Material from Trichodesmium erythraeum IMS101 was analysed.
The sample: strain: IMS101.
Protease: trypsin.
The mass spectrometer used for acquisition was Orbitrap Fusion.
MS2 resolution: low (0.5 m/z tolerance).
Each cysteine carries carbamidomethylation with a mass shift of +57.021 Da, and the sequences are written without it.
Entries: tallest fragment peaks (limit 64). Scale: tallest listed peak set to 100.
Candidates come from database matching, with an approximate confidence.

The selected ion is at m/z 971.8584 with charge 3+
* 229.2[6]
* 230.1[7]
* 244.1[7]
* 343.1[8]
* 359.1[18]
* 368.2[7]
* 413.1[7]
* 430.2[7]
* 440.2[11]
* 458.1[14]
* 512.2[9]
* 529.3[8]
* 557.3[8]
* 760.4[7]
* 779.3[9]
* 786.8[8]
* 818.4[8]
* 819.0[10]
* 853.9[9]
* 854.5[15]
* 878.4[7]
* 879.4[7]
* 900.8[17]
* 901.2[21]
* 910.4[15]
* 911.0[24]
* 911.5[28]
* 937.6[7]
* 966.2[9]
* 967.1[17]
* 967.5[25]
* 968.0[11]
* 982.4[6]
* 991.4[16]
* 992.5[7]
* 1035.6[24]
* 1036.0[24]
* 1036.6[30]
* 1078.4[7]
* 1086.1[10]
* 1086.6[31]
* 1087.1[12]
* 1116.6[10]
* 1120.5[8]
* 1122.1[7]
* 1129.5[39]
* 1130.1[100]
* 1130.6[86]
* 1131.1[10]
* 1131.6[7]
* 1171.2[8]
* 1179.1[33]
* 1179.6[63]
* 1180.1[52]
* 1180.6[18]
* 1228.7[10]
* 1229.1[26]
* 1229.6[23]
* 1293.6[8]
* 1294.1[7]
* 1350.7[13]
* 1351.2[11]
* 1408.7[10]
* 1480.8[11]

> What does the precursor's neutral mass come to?
2912.553 Da, the result of (m/z minus 1.00728) times 3.

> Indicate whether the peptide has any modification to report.
Negative.

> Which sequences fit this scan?
VDGGEVVSTHIIARPHENLEYVLPIR
Estimated confidence: secure, 99%

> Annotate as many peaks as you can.
760.4 is y6+; 1116.6 is y9+ +NLE; 818.4 is y13++; 853.9 is y14++ +A; 911.0 is y15++ +I; 967.5 is y16++ +I; 1035.6 is y17++ +H; 1086.6 is y18++ +T; 1130.1 is y19++ +S; 1179.6 is y20++ +V; 786.8 is y20+++; 1229.1 is y21++ +V; 1293.6 is y22++ +E; 1350.7 is y24++ +GG; 900.8 is y24+++; 458.1 is b5+; 557.3 is b6+ +V; 368.2 is y3-NH3+; 440.2 is b5-H2O+; 244.1 is a3+; 430.2 is a5+; 529.3 is a6+; 966.2 is p-H2O+++